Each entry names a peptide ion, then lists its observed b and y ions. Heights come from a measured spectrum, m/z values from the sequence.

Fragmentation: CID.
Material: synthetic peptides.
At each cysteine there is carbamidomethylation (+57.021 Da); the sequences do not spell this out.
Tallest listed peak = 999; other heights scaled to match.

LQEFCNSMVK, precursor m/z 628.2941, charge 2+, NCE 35
1014.438 999 (y8)
885.396 421 (y7)
242.150 252 (b2)
738.327 189 (y6)
371.193 147 (b3)
578.297 147 (y5)
1109.475 137 (b9)
571.752 116 (y9^2+)
1010.407 105 (b8)
879.367 95 (b7)
464.254 84 (y4)
518.261 74 (b4)
377.222 63 (y3)
678.292 42 (b5)
246.181 32 (y2)
369.667 32 (y6^2+)
443.202 21 (y7^2+)
792.334 21 (b6)

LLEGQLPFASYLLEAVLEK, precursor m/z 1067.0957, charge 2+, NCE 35
1479.809 999 (y13)
954.012 200 (y17^2+)
654.382 190 (b6)
1164.651 130 (y10)
1592.893 120 (y14)
796.950 80 (y14^2+)
541.298 70 (b5)
889.490 70 (y16^2+)
969.540 70 (b9)
914.556 60 (y8)
1235.688 60 (y11)
1077.619 50 (y9)
488.308 40 (y4)
688.388 40 (y6)
740.408 40 (y13^2+)
801.472 40 (y7)
1010.554 40 (y18^2+)
539.313 30 (y9^2+)
898.503 30 (b8)
1332.720 30 (b12)
1382.757 30 (y12)
1445.804 30 (b13)
356.218 20 (b3)
389.239 20 (y3)
413.239 20 (b4)
559.345 20 (y5)
618.348 20 (y11^2+)
751.435 20 (b7)
1056.572 20 (b10)
1219.636 20 (b11)
1574.846 20 (b14)
1645.884 20 (b15)
1744.952 20 (b16)
1777.974 20 (y16)
1858.036 20 (b17)
860.980 10 (y15^2+)
1720.952 10 (y15)

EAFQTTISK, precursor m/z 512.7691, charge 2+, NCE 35
549.324 999 (y5)
412.729 430 (y7^2+)
448.277 410 (y4)
234.145 290 (y2)
677.383 250 (y6)
347.229 230 (y3)
824.451 160 (y7)
678.309 80 (b6)
348.155 50 (b3)
201.087 40 (b2)
476.214 20 (b4)
577.262 20 (b5)
791.393 10 (b7)